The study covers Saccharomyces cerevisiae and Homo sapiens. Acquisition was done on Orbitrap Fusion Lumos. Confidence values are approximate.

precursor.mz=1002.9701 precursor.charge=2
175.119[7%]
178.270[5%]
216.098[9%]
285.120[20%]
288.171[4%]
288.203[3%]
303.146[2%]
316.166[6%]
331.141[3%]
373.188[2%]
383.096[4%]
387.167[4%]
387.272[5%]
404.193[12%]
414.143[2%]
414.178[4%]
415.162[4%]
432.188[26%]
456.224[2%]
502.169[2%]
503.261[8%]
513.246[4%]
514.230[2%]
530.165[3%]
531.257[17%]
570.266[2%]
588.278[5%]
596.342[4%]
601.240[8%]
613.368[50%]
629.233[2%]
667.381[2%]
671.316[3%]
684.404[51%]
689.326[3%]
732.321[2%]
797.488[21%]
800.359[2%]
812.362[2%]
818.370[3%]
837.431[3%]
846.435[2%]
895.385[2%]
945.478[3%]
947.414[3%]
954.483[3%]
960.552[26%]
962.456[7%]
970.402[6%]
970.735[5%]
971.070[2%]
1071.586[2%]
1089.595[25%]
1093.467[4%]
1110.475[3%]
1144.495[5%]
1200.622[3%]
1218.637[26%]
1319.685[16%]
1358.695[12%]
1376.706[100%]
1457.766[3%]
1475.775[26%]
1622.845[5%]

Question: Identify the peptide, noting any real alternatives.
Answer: TNS(+79.97)FVGTEEYLAPEVIR
Probability: 0.98

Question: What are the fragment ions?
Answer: 175.119 (y1); 216.098 (b2); 285.120 (b3-H3PO4); 288.203 (y2); 383.096 (b3); 387.272 (y3); 414.143 (internal-S(+79.97)FV); 432.188 (b4-H3PO4); 502.169 (a4); 530.165 (b4); 531.257 (b5-H3PO4); 588.278 (b6-H3PO4); 596.342 (y5-NH3); 601.240 (a5); 613.368 (y5); 629.233 (b5); 667.381 (y6-NH3); 684.404 (y6); 689.326 (b7-H3PO4); 797.488 (y7); 818.370 (b8-H3PO4); 846.435 (y15-H3PO4++); 947.414 (b9-H3PO4); 960.552 (y8); 1071.586 (y9-H2O); 1089.595 (y9); 1110.475 (b10-H3PO4); 1200.622 (y10-H2O); 1218.637 (y10); 1319.685 (y11); 1358.695 (y12-H2O); 1376.706 (y12); 1457.766 (y13-H2O); 1475.775 (y13); 1622.845 (y14)

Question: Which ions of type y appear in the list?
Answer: y1, y2, y3, y5, y6, y7, y8, y9, y10, y11, y12, y13 and y14.

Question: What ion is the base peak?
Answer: Assignment for m/z 1376.706: y12, i.e. the last 12 residues (GTEEYLAPEVIR), charge 1+.

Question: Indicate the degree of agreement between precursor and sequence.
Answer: +0.8 ppm, based on a calculated m/z of 1002.9693.